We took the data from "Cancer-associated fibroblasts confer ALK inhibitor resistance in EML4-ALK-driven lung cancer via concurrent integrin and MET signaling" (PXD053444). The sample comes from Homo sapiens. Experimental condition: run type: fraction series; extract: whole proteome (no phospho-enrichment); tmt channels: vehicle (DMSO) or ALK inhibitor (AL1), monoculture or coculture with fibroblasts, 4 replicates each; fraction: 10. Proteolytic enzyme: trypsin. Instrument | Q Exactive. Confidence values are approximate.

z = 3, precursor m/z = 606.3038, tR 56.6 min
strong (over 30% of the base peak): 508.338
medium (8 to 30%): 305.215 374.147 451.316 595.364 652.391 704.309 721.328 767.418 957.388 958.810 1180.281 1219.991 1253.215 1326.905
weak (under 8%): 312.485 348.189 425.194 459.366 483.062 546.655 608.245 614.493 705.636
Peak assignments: 451.316 y1 +K(+304.21); 508.338 y2 +G; 595.364 y3 +S; 652.391 y4 +G; 767.418 y5 +D; 374.147 b3 +C(+57.02)NV; 608.245 b5 +SF; 721.328 b6 +L; 704.309 b6-NH3; 348.189 internal-SFL; 305.215 intact tag
ID: C(+57.02)NVSFLLSEDGSGK(+304.21) (0.99)
Modified residues: carbamidomethylation on C1 and a TMTpro tag on K14
Monoisotopic mass: 1815.8998 Da
Matched intensity: 62%
Bond coverage: 8 of 13
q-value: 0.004
Protein: Hexokinase-1 (HK1, P19367)
Residues: 886-899
Organism: Homo sapiens